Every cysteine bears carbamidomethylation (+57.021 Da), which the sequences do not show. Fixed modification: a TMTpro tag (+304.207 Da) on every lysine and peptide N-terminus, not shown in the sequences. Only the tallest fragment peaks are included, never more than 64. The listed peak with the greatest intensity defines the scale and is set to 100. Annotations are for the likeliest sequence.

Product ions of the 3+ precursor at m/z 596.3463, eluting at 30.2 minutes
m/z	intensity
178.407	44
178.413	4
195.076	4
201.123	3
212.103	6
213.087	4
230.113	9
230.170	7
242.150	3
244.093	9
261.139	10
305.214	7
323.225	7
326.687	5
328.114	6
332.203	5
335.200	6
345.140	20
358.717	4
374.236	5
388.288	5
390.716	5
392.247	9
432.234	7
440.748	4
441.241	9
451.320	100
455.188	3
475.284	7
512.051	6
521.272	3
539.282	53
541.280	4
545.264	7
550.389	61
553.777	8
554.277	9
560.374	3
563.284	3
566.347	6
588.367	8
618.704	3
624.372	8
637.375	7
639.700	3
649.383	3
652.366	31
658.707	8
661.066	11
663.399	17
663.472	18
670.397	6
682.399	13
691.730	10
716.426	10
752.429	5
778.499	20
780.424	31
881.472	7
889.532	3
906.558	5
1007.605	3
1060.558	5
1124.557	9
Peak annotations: 451.320 is y1, 550.389 is y2, 663.472 is y3, 778.499 is y4, 906.558 is y5, 1007.605 is y6, 392.247 is b1, 539.282 is b2, 652.366 is b3, 780.424 is b4, 881.472 is b5, 1124.557 is b7, 889.532 is y5-NH3, 475.284 is b2-CH4SO, 521.272 is b2-H2O, 588.367 is b3-CH4SO, 716.426 is b4-CH4SO, 1060.558 is b7-CH4SO, 624.372 is a3, 752.429 is a4, 212.103 is int(QT-H2O), 230.113 is int(QT), 242.150 is int(LQ), 244.093 is int(QD), 345.140 is int(TQD), 305.214 is tag ion
Best match: SM(+15.99)LQTQDLVK [secure]
Modifications: oxidation on M2
Formula: C65[13C]14H137N15[15N]4O24S
Theoretical neutral mass: 1786.0156 Da
Mass error: +0.8 ppm
Share of listed intensity explained: 62%
Source protein: Delta(3,5)-Delta(2,4)-dienoyl-CoA isomerase, mitochondrial (ECH1, Q13011)
Protein's organism: Homo sapiens
Neutral mass: 1786.017 Da
Peptide ends: one end was not made by the enzyme
Order taken from the database: none

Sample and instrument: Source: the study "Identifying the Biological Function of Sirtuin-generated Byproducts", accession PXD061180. The material is from Homo sapiens. Recorded for this sample: strain: HCT116; material: cell lysate; extract: soluble fraction after 48-58 °C heat gradient; multiplexed treatments: water control, O-acetyl-ADP-ribose, ADP-ribose, nicotinamide, NAD, AMP (1 mM each). Digestion enzyme: trypsin. Instrument and fragmentation method: Orbitrap Fusion Lumos, HCD.